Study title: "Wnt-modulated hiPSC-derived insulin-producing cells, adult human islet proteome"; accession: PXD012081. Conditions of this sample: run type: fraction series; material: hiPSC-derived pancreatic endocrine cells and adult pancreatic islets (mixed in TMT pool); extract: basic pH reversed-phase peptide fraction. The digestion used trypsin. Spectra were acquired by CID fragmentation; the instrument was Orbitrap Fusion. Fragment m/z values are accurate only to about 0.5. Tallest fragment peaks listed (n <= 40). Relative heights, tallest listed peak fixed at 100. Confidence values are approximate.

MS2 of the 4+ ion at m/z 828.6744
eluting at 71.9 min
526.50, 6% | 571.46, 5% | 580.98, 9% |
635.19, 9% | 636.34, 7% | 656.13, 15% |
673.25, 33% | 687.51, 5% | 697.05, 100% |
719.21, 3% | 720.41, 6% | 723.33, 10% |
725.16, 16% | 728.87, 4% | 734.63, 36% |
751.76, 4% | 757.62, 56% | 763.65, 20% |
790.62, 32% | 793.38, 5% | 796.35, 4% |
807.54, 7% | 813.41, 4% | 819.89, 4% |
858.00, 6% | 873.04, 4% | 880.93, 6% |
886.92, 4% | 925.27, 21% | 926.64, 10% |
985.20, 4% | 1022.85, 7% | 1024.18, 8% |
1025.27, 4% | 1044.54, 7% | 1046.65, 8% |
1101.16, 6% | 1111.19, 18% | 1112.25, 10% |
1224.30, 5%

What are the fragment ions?
723.33 -> y6; 925.27 -> y8 +TT; 1111.19 -> y10 +SV; 656.13 -> b8^2; 720.41 -> b9^2 +E; 635.19 -> b12^3 +HYY; 673.25 -> b13^3 +N; 1044.54 -> b14^2 +A; 1101.16 -> b15^2 +I; 734.63 -> b15^3; 763.65 -> b16^3 +S; 697.05 -> b14^3 or y13-NH3^2; 1112.25 -> y10+i

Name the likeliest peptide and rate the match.
[TMT6plex]-AK[TMT6plex]AEAEHDEHYYNAISVTTSYNLAR 0.99

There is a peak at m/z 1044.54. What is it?
The peak at m/z 1044.54 is assigned to b14^2, which represents the first 14 residues (AKAEAEHDEHYYNA), charge 2+.

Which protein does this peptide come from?
RNA polymerase-associated protein CTR9 homolog (CTR9, Q6PD62), residues 481 to 505.

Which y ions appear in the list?
y6, y8 and y10.